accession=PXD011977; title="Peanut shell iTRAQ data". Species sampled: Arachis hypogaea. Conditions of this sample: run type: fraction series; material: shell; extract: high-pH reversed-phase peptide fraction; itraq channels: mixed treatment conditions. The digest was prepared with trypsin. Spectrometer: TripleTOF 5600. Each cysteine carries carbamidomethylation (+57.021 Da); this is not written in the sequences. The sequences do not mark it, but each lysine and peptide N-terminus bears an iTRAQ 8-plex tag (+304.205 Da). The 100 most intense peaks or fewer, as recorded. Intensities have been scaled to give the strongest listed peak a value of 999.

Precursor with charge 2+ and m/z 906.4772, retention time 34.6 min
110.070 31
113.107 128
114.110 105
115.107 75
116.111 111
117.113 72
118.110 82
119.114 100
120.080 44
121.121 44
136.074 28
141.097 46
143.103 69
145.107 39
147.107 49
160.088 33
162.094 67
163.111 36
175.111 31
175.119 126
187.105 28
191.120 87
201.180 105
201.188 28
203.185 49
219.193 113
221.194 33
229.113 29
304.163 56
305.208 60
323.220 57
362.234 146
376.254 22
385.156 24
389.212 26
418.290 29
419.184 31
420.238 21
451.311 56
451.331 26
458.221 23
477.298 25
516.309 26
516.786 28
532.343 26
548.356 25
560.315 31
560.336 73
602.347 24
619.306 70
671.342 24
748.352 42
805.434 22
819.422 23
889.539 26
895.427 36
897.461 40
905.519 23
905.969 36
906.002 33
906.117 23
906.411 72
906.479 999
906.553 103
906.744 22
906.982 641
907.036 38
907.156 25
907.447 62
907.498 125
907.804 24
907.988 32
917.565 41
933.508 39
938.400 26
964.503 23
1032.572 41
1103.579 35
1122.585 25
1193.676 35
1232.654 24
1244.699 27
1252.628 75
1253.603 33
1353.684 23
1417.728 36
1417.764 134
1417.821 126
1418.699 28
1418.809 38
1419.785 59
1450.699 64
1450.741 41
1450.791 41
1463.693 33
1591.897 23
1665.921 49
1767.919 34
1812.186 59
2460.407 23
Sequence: GPTPFLFETEVDR
Chance of being right: 0.99
Next best: nothing close
Chemical formula: C76[13C]7H126N19[15N]O25
Theoretical neutral mass: 1810.9408 Da
Precursor mass error: -0.5 ppm
Share of listed intensity explained: 48%
Bond coverage: 8 of 12
Measured neutral mass: 1810.940 Da
Order taken from the database: P4-L6, T9-E10, V11-D12
Peak labels:
y1	175.119
y3	389.212
y5	619.306
y6	748.352
y7	895.427
y10	1252.628
y11	1353.684
y12	1450.741
b1	362.234
b3	560.336
a3	532.343
parent-H2O 2+	897.461
parent 2+	906.479
reporter ion	113.107
reporter ion	114.110
reporter ion	115.107
reporter ion	116.111
reporter ion	117.113
reporter ion	118.110
reporter ion	119.114
reporter ion	121.121
parent 2+ M+1	906.982